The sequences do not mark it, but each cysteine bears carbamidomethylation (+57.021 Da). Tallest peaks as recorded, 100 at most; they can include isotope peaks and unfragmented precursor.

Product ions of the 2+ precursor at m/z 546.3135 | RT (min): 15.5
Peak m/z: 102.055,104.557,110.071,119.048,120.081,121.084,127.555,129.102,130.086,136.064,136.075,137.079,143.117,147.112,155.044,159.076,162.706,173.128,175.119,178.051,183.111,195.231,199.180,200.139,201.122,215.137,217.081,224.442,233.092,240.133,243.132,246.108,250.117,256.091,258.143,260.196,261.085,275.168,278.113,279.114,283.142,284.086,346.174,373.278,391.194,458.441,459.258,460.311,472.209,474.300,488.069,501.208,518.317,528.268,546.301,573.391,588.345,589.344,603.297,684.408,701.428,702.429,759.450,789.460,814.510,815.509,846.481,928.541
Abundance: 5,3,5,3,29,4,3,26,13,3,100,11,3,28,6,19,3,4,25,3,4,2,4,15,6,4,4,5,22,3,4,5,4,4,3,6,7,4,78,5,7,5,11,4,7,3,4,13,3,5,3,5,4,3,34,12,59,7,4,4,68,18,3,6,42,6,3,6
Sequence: YNIINSVLR - 99%
Modified residues: none; Formula: C49H82N14O14; Monoisotopic mass: 1090.6135 Da; Error: -1.0 ppm; Intensity explained: 54%; Bonds covered: 5 of 8; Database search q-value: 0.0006; Protein: Attractin/MKLN-like beta-propeller domain-containing protein (DDB_G0281425, Q54TZ4); Location: 370-378; Measured neutral mass: 1090.612 Da; Residues whose order the peaks leave open: Y1-N2, S6-L8
Explained peaks:
imm(Y)	136.075
b2+	278.113
y6+	701.428
y5+	588.345
y7+	814.510
y1+	175.119
y6+ 13C	702.429
imm(Y) 13C	137.079
b3+	391.194
b2-NH3+	261.085
y5+ 13C	589.344
y7+ 13C	815.509
b2+ 13C	279.114
y4+	474.300
a2+	250.117
y6-NH3+	684.408

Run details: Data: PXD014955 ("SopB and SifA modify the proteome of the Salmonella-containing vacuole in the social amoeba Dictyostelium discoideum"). Species in the dataset: Dictyostelium discoideum and Salmonella enterica subsp. enterica serovar Typhimurium str. 14028S. Enzyme used for proteolysis: trypsin. Fragmentation by HCD; spectra measured on Q Exactive.